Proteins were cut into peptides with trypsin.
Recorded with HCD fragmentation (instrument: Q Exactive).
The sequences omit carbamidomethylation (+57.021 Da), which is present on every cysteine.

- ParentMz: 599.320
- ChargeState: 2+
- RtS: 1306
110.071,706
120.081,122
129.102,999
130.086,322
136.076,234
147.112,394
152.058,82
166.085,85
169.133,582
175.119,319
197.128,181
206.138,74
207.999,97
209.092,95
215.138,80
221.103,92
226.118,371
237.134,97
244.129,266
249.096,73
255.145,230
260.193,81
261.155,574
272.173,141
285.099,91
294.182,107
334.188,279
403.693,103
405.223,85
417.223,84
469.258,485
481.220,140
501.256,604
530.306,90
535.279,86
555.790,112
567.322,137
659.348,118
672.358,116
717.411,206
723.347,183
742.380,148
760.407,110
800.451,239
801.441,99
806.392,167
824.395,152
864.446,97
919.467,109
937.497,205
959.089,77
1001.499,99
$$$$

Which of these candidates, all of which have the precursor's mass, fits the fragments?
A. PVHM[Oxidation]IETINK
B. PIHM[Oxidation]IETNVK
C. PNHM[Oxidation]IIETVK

A, which is PVHM[Oxidation]IETINK. A count of matched b and y ions gives 11 for A, 1 for B and 1 for C.

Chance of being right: 99%
Annotated peaks: 129.102 (y1-18), 110.071 (H immonium), 501.256 (y8(2+)), 169.133 (a2), 261.155 (y2), 469.258 (y8-64(2+)), 147.112 (y1), 130.086 (y1-17), 334.188 (b3), 244.129 (y2-17), 800.451 (y7-64), 717.411 (y6), 723.347 (b6), 197.128 (b2), 806.392 (b7-18), 824.395 (b7), 481.220 (b4), 659.348 (b6-64), 919.467 (b8-18), 403.693 (b7-18(2+)), 1001.499 (y8), 864.446 (y7), 237.134 (int. VH), 285.099 (int. HM[Oxidation]), 530.306 (b5-64), 417.223 (b4-64), 215.138 (int. TI)